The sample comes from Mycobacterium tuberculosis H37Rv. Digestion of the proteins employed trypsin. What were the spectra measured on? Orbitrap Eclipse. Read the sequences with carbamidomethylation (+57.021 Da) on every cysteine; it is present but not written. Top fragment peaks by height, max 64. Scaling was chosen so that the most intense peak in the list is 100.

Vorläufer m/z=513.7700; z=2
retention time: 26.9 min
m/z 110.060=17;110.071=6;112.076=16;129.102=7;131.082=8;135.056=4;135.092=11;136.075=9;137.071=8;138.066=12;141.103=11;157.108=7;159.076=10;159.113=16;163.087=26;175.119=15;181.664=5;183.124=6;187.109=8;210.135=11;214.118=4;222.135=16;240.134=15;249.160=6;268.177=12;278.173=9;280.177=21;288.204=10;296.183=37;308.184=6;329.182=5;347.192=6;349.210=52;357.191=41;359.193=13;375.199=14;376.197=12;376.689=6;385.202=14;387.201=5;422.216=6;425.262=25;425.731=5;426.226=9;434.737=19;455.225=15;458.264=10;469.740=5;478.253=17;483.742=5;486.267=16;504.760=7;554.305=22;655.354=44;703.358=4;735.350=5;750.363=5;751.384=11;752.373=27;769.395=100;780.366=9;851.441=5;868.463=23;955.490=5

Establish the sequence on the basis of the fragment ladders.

Neutral precursor mass: 1025.525 Da, from m/z 513.7700 at charge 2+.

y series, reading in from the C-terminus, initial value water plus a proton (19.018):
y1 175.119: +156.101 = R
y2 288.204: +113.085 = L/I
y3 425.262: +137.058 = H
y4 554.305: +129.043 = E
y5 655.354: +101.049 = T
y6 769.395: +114.041 = N
y7 868.463: +99.068 = V
y8 955.490: +87.027 = S
What is left from the last y ion to MH+: 71.04 = A

The matched sequence, ASVNTEHIR, has a theoretical mass of 1025.525 Da. The masses do not tell L from I, so that choice is not read from the ladders.

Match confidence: very strong, 99%
Identified fragments:
* 769.395 = y6
* 655.354 = y5
* 752.373 = y6-NH3
* 425.262 = y3
* 868.463 = y7
* 554.305 = y4
* 434.737 = y7++
* 478.253 = y8++
* 159.113 = internal SV-CO
* 455.225 = b5-H2O
* 240.134 = b3-H2O
* 175.119 = y1
* 385.202 = y6++
* 376.197 = y6-H2O++
* 751.384 = y6-H2O
* 159.076 = b2
* 288.204 = y2
* 426.226 = y7-NH3++
* 131.082 = a2
* 187.109 = internal SV
* 504.760 = prec-H2O++
* 157.108 = y1-H2O
* 110.071 = imm. H
* 376.689 = y6-NH3++
* 851.441 = y7-NH3
* 955.490 = y8
* 469.740 = y8-NH3++
* 425.731 = y7-H2O++
* 214.118 = internal VN